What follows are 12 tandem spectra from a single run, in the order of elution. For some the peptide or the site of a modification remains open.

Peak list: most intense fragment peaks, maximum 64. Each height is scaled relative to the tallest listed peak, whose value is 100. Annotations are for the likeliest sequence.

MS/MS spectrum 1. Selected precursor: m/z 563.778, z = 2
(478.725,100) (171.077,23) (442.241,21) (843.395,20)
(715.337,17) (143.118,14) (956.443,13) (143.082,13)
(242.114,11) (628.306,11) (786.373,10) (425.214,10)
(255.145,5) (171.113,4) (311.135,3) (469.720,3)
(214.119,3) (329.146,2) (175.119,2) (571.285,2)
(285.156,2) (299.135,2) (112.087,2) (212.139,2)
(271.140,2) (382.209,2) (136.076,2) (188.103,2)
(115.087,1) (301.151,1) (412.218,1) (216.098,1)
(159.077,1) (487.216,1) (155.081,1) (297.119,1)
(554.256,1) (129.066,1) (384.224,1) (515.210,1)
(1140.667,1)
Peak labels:
y1	175.12
y4	442.24
y5	571.29
y6	628.31
y7	715.34
y8	786.37
y9	843.40
y10	956.44
y10 2+	478.73
b2	171.11
b5	412.22
y2-NH3	255.15
y4-NH3	425.21
y5-NH3	554.26
y10-H2O 2+	469.72
a2	143.12
a5	384.22
int(GA)	129.07
int(P[Oxidation]G-CO)	143.08
int(GP)	155.08
int(AS)	159.08
int(P[Oxidation]G)	171.08
int(GAS)	216.10
int(P[Oxidation]GA)	242.11
int(P[Oxidation]GAS)	329.15
int(P[Oxidation]GASGE)	515.21
imm. R-NH3	112.09
Candidate: GLP[Oxidation]GASGEP[Oxidation]GPR
How sure: medium, 70%

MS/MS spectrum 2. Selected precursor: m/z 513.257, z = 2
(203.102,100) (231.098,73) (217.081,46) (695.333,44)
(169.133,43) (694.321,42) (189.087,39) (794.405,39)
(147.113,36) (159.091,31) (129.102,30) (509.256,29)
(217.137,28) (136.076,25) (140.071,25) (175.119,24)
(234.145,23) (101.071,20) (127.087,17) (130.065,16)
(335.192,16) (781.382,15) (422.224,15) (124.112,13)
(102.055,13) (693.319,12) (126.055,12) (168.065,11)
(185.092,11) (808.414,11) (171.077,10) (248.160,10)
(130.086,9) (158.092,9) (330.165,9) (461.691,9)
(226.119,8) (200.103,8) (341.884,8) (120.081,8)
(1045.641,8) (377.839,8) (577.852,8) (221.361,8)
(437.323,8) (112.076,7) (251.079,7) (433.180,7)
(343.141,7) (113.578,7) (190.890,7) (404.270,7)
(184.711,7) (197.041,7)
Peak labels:
y1	147.11
y2	234.15
y3	335.19
y4	422.22
y5	509.26
y6	695.33
y7	794.41
b2	231.10
b3	330.17
y1-H2O	129.10
y1-NH3	130.09
a2	203.10
int(ST-H2O)	171.08
int(ST)	189.09
imm. E	102.06
imm. W	159.09
Candidate: TEVWSSTSK at M+1
How sure: fairly high, 90%

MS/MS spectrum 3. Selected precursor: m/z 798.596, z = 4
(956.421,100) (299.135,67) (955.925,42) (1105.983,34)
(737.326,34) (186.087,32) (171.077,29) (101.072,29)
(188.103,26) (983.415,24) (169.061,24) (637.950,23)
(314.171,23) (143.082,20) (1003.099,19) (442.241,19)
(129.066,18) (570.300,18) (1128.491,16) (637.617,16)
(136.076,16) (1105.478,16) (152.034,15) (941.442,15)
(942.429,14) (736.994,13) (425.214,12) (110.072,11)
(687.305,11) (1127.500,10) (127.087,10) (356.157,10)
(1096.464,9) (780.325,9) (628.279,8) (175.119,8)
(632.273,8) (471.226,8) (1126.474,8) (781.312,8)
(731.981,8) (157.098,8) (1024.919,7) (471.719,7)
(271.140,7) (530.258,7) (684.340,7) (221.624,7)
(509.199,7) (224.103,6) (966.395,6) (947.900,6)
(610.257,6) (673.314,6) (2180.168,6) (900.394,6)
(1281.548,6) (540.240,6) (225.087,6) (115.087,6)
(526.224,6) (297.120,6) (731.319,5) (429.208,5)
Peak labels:
y1	175.12
y4	442.24
y4 2+	221.62
y6	570.30
y7	684.34
y10	941.44
y10 2+	471.23
y12	1127.50
y13 2+	628.28
y19 2+	955.93
y19 3+	637.62
y22 3+	736.99
b2	186.09
b3	299.14
b4	356.16
b6	540.24
b11	983.42
b12	1096.46
b14	1281.55
y4-NH3	425.21
b2-NH3	169.06
b9-H2O	780.33
b9-NH3	781.31
b11-NH3	966.40
a3	271.14
int(GA)	129.07
int(P[Oxidation]G-CO)	143.08
int(P[Oxidation]G)	171.08
int(P[Oxidation]GPSGN)	526.22
imm. Q	101.07
imm. H	110.07
imm. Y	136.08
y19 3+ iso1	637.95
Candidate: GQP[Oxidation]GPSGNSGQP[Oxidation]GQP[Oxidation]GYQGHQGEP[Oxidation]GSNGAP[Oxidation]GPR
How sure: very low, 30%
Competing matches: GQP[Oxidation]GPSGNSGQP[Oxidation]GQP[Oxidation]GYQGHQGEP[Oxidation]GSNGAPGP[Oxidation]R (very low, 5%)
The doubt is over which residue is modified.

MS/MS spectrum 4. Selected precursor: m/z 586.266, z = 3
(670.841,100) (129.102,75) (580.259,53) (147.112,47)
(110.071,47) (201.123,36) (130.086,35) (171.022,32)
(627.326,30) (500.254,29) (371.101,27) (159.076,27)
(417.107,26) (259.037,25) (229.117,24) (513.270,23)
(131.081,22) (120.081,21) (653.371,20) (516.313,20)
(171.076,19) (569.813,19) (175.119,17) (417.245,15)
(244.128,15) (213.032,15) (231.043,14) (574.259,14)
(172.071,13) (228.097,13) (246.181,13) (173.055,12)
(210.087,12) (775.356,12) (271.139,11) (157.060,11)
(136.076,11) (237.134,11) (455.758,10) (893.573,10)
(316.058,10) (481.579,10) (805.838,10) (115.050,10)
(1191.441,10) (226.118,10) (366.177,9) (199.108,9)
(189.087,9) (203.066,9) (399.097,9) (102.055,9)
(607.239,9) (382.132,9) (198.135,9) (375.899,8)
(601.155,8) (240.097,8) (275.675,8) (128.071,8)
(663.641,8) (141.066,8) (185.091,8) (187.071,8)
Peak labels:
y1	147.11
y2	246.18
y4	417.25
y5	516.31
y6	653.37
y8 2+	455.76
y9 2+	513.27
y10 2+	569.81
y11 2+	627.33
y12 2+	670.84
y14 3+	500.25
b2	259.04
b3	316.06
b4	417.11
b15 2+	805.84
y1-H2O	129.10
y1-NH3	130.09
b4-H2O	399.10
b6-H2O	601.16
a2	231.04
parent-H2O 3+	580.26
int(GT-CO)	131.08
int(GT-H2O)	141.07
int(GT)	159.08
int(TS-H2O)	171.08
int(GN)	172.07
int(DG)	173.06
int(TS)	189.09
int(DI-CO)	201.12
int(SD)	203.07
int(DI)	229.12
int(HV)	237.13
int(DK)	244.13
int(VGN)	271.14
int(EHV)	366.18
imm. E	102.06
imm. H	110.07
Candidate: C[Pyro-carbamidomethyl]DGTSDIDKEHVGNVK
How sure: medium, 75%

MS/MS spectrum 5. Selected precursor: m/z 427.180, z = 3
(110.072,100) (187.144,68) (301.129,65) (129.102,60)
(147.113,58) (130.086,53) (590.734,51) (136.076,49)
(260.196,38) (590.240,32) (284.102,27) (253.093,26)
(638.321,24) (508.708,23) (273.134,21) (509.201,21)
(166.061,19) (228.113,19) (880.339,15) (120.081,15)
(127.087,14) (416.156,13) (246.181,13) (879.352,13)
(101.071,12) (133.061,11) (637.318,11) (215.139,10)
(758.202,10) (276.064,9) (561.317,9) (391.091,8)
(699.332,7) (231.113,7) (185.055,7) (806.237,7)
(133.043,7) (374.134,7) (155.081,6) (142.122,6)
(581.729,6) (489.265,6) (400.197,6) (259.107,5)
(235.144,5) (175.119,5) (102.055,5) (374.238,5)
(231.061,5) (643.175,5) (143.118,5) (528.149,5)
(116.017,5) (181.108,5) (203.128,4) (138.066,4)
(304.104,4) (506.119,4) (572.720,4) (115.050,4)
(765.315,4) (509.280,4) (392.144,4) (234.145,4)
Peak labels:
y1	147.11
y2	260.20
y6	765.32
y7	880.34
y8 2+	509.20
y9 2+	590.73
b3	400.20
y1-H2O	129.10
y1-NH3	130.09
y9-H2O 2+	581.73
a2	235.14
int(DC[Carbamidomethyl]D)	391.09
int(YHD)	416.16
int(DC[Carbamidomethyl]DD)	506.12
int(HDC[Carbamidomethyl]D)	528.15
imm. H	110.07
imm. C(cam)	133.04
imm. Y	136.08
Candidate: VYHDC[Carbamidomethyl]DDN[Deamidated]LK
How sure: very low, 35%

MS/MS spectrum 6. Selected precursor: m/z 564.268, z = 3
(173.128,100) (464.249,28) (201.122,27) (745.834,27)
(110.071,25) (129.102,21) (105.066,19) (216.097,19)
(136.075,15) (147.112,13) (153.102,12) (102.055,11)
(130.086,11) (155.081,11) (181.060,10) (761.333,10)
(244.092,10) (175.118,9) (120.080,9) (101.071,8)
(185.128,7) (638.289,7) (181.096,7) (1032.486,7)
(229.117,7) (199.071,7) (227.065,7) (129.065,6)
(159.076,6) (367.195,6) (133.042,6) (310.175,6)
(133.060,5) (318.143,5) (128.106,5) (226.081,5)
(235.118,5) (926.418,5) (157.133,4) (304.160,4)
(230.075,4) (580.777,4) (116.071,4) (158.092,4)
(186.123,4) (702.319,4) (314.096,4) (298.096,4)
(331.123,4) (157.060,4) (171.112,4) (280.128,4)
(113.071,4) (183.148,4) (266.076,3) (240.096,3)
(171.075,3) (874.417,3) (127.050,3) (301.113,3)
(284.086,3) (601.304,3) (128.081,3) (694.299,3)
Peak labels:
y1	147.11
y2	310.18
y3	367.20
y4	464.25
y5	601.30
y6	761.33
y7	874.42
y9	1032.49
y10 2+	580.78
y11 2+	638.29
y12 2+	702.32
y13 2+	745.83
b2	201.12
y1-H2O	129.10
y1-NH3	130.09
a2	173.13
int(PG)	155.08
int(GT)	159.08
int(SQ)	216.10
int(HP)	235.12
int(QD)	244.09
int(C[Carbamidomethyl]H)	298.10
int(DQG)	301.11
int(PGY)	318.14
int(SQD)	331.12
imm. Q	101.07
imm. H	110.07
imm. C(cam)	133.04
imm. Y	136.08
Candidate: SLSQDQGTIC[Carbamidomethyl]HPGYK
How sure: high, 99%

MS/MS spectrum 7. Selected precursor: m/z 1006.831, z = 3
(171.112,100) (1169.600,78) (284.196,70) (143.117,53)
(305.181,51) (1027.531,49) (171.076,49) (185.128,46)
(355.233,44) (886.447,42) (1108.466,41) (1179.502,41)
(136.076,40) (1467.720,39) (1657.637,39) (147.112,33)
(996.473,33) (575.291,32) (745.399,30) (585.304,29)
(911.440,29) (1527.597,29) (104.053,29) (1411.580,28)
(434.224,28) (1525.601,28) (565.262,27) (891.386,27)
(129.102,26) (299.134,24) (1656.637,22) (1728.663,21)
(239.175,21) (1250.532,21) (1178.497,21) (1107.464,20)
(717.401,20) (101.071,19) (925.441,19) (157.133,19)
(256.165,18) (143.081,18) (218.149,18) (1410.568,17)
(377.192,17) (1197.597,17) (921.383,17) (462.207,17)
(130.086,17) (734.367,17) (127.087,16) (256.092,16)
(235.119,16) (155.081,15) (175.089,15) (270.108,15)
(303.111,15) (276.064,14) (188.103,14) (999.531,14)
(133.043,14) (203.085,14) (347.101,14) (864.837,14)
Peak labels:
y9	886.45
y10	999.53
y12	1169.60
y12 2+	585.30
y15	1467.72
y15 2+	734.37
y19 2+	911.44
y21 2+	996.47
b2	171.11
b6	575.29
b8	745.40
b11	1027.53
b13	1197.60
b20 2+	925.44
a2	143.12
a3	256.17
a8	717.40
int(GQP[Oxidation])	299.13
int(P[Oxidation]GPHG)	462.21
imm. Q	101.07
Candidate: GLP[Oxidation]GPHGLPGQP[Oxidation]GPP[Oxidation]GSP[Oxidation]GQP[Oxidation]GLGGNQGLQGR
How sure: very low, 35%

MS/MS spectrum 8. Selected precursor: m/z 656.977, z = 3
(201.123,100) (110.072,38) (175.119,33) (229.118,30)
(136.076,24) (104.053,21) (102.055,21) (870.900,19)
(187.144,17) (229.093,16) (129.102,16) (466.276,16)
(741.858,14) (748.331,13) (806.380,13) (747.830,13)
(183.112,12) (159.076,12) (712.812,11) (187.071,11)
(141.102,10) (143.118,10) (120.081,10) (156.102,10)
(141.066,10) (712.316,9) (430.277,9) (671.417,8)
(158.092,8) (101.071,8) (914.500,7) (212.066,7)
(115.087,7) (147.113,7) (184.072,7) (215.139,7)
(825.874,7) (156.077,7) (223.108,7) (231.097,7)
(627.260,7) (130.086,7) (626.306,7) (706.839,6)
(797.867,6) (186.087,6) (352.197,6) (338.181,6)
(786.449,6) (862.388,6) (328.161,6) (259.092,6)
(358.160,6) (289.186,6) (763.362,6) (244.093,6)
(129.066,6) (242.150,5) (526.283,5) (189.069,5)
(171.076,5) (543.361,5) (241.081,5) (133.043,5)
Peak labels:
y1	175.12
y4	430.28
y5	543.36
y6	671.42
y8	914.50
y9 2+	526.28
y13 2+	741.86
y14 2+	806.38
y15 2+	870.90
b2	229.12
b3	358.16
y1-NH3	158.09
y14-NH3 2+	797.87
y15-NH3 2+	862.39
a2	201.12
int(AN)	186.09
int(EE-CO)	231.10
int(EE-H2O)	241.08
int(QL)	242.15
int(EN)	244.09
int(EE)	259.09
imm. Q	101.07
imm. E	102.06
imm. M	104.05
imm. H	110.07
Candidate: DLEEANMN[Deamidated]HENQLAAIR
How sure: low, 45%
Competing matches: DLEEAN[Deamidated]MNHENQLAAIR (low, 45%)
The doubt is over which residue is modified.

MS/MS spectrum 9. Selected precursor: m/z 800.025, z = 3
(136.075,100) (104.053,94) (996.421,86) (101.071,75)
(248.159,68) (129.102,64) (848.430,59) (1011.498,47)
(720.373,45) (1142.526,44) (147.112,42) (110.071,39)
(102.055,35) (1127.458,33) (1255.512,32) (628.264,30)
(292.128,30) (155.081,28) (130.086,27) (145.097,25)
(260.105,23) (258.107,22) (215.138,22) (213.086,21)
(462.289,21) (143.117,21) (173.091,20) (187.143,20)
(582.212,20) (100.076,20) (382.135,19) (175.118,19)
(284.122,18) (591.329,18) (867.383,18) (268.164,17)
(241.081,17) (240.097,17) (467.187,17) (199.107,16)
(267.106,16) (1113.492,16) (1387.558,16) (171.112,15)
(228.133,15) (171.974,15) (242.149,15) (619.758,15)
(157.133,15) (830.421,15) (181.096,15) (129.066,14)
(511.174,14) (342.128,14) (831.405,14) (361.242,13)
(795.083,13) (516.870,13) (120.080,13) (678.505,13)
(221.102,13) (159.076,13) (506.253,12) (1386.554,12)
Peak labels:
y1	147.11
y2	248.16
y3	361.24
y4	462.29
y5	591.33
y6	720.37
y7	848.43
y8	1011.50
y8 2+	506.25
y9	1142.53
b2	173.09
b8	867.38
b9	996.42
b10	1127.46
b11	1255.51
b11 2+	628.26
b12	1386.55
y1-H2O	129.10
y1-NH3	130.09
y7-H2O	830.42
y7-NH3	831.41
b2-H2O	155.08
b3-H2O	268.16
b11-NH3 2+	619.76
a2	145.10
int(TI-CO)	187.14
int(TI)	215.14
int(QE-H2O)	240.10
int(QE)	258.11
int(MQ)	260.11
int(EH)	267.11
int(YQ)	292.13
int(HED)	382.14
int(AEHE)	467.19
int(EHED)	511.17
imm. Q	101.07
imm. E	102.06
imm. M	104.05
imm. H	110.07
imm. Y	136.08
b12 iso1	1387.56
Candidate: ATIAEHEDEMQMYQEETITK at M+1
How sure: high, 99%

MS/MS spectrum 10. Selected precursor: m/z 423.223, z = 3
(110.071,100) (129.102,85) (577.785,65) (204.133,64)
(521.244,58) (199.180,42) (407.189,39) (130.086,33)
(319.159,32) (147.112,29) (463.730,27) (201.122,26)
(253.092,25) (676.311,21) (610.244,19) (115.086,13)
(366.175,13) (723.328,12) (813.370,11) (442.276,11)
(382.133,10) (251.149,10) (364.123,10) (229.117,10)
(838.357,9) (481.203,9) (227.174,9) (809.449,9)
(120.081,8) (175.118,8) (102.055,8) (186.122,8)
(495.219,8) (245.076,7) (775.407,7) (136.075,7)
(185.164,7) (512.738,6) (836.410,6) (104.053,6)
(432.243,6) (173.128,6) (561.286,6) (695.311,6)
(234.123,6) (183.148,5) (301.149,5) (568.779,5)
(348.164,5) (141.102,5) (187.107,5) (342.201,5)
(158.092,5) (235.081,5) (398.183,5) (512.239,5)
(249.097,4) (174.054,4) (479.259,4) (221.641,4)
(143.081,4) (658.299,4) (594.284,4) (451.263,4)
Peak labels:
y1	147.11
y2	204.13
y3	319.16
y4	432.24
y5	561.29
y6	676.31
y7	813.37
y7 2+	407.19
y8 2+	463.73
y9 2+	521.24
y10 2+	577.79
b2	227.17
b3	342.20
b7	836.41
y1-H2O	129.10
y1-NH3	130.09
y2-H2O	186.12
y2-NH3	187.11
y3-H2O	301.15
y6-H2O	658.30
y7-H2O 2+	398.18
y9-H2O 2+	512.24
y10-H2O 2+	568.78
a2	199.18
int(ID-CO)	201.12
int(ID)	229.12
int(DE)	245.08
int(LH)	251.15
int(HD)	253.09
int(HDE-H2O)	364.12
int(DLH)	366.18
int(HDE)	382.13
int(IDLH)	479.26
int(DLHD)	481.20
int(LHDE)	495.22
imm. E	102.06
imm. H	110.07
Candidate: IIDLHDEIN[Deamidated]GK
How sure: high, 99%

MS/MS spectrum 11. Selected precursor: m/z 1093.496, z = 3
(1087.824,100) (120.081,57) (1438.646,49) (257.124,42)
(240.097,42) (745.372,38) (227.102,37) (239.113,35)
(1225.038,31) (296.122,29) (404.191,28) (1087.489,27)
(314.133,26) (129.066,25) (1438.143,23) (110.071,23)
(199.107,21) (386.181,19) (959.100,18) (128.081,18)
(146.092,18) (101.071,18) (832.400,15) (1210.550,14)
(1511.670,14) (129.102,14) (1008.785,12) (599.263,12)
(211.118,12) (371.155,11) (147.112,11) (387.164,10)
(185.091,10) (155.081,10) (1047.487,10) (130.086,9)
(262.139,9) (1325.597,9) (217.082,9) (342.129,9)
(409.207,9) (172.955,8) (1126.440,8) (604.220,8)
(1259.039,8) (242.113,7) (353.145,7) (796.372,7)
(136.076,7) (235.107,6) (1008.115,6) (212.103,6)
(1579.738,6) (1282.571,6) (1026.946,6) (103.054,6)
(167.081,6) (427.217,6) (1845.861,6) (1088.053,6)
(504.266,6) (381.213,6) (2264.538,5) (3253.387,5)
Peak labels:
y1	147.11
y2	262.14
y4	504.27
y7	745.37
y8	832.40
y10	1047.49
y11	1210.55
y14	1579.74
y16	1845.86
y21 2+	1225.04
y25 2+	1438.14
y25 3+	959.10
y26 2+	1511.67
y26 3+	1008.12
b2	257.12
b3	404.19
y1-H2O	129.10
y1-NH3	130.09
b2-H2O	239.11
b2-NH3	240.10
b3-H2O	386.18
b3-NH3	387.16
b21-NH3 2+	1259.04
a1	101.07
parent-H2O 3+	1087.49
parent-NH3 3+	1087.82
int(PG)	155.08
int(SP-H2O)	167.08
int(SP)	185.09
int(PE-CO)	199.11
int(ES)	217.08
int(PE)	227.10
int(SPG)	242.11
int(PES-H2O)	296.12
int(PES)	314.13
int(PED)	342.13
int(PGSE)	371.16
int(PESL)	427.22
int(PGSELD)	599.26
int(PEDFN[Deamidated])	604.22
imm. H	110.07
imm. F	120.08
imm. Y	136.08
y25 2+ iso1	1438.65
Candidate: QQFPESLPEDFN[Deamidated]HEQQIYSQSPGSELDK
How sure: medium, 75%

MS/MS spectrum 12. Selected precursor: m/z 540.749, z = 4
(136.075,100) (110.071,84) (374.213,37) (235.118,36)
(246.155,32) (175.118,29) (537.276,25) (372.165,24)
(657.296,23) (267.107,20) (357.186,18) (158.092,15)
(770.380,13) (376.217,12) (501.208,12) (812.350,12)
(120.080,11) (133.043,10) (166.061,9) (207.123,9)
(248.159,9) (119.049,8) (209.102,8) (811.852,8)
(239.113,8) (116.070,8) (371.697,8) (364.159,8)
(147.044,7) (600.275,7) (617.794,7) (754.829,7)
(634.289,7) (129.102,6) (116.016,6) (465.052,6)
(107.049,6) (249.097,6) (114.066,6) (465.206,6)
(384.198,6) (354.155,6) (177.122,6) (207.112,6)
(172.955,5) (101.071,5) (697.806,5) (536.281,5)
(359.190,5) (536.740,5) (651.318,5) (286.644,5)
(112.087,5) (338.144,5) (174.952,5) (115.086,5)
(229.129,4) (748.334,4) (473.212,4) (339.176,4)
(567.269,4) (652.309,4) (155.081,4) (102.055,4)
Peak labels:
y1	175.12
y2	246.16
y3	374.21
y4	537.28
y5	651.32
b3	372.17
b4	501.21
b5	600.28
b6	657.30
b7	770.38
b10 2+	567.27
b11 2+	617.79
b12 2+	697.81
b13 2+	754.83
b14 2+	811.85
y1-NH3	158.09
y2-NH3	229.13
y3-NH3	357.19
y5-NH3	634.29
y6-NH3	748.33
b3-H2O	354.16
a2	207.11
a4	473.21
int(PH-CO)	207.12
int(AH)	209.10
int(PH)	235.12
int(HE-CO)	239.11
int(HE-H2O)	249.10
int(HE)	267.11
int(AHE)	338.14
int(PHE)	364.16
int(PHET)	465.21
imm. Q	101.07
imm. E	102.06
imm. H	110.07
imm. R-NH3	112.09
imm. C(cam)	133.04
imm. Y	136.08
b14 2+ iso1	812.35
Candidate: YAHEVGIPHETC[Carbamidomethyl]NNYQAR at M+1
How sure: high, 99%

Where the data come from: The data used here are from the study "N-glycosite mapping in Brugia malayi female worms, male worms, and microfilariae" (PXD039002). Derived from Brugia malayi. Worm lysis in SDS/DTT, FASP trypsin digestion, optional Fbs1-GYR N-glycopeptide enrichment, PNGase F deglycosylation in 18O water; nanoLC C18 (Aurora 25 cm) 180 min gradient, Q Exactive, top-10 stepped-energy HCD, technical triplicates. Recorded for this sample: material: whole worms; time: adult male; treatment: PNGase F deglycosylation in 18O water; extract: total tryptic peptides (no enrichment). Enzyme used for proteolysis: trypsin. These spectra were measured on Q Exactive.